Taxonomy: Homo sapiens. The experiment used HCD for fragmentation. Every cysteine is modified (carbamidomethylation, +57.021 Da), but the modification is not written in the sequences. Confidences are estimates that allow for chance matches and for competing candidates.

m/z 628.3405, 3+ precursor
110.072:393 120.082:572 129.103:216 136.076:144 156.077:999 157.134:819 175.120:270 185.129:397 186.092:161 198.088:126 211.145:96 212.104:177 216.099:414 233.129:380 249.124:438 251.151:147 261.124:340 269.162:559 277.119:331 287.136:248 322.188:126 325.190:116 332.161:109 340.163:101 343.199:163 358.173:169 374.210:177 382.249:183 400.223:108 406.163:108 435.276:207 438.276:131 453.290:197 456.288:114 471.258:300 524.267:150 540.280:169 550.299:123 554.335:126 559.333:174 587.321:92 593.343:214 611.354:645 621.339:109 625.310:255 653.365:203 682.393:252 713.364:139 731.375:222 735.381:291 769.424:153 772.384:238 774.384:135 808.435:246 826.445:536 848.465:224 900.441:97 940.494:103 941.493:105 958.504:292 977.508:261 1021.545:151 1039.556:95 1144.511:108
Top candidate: AISQAPYLGGVGSAGTALLH
Certainty: very high
Other candidates: -
Monoisotopic mass: 1881.9949 Da; Cleavages seen: 14 of 19; From protein: von Willebrand factor A domain-containing protein 2 (VWA2, Q5GFL6); Position in protein: 597-616; Species: Homo sapiens
Matched peaks:
* 156.077 = y1
* 269.162 = y2
* 382.249 = y3
* 554.335 = y5
* 611.354 = y6
* 682.393 = y7
* 769.424 = y8
* 826.445 = y9
* 1039.556 = y12
* 185.129 = b2
* 400.223 = b4
* 471.258 = b5
* 731.375 = b7
* 958.504 = b10
* 251.151 = y2-H2O
* 435.276 = y4-H2O
* 593.343 = y6-H2O
* 808.435 = y9-H2O
* 1021.545 = y12-H2O
* 550.299 = b6-H2O
* 713.364 = b7-H2O
* 940.494 = b10-H2O
* 157.134 = a2
* 198.088 = internal-SQ-H2O
* 216.099 = internal-SQ
* 233.129 = internal-PY-CO
* 261.124 = internal-PY
* 287.136 = internal-SQA
* 332.161 = internal-APY
* 343.199 = internal-GTAL
* 374.210 = internal-PYL
* 587.321 = internal-PYLGGV
* 110.072 = Imm-H
* 136.076 = Imm-Y
* 941.493 = b10-H2O 13C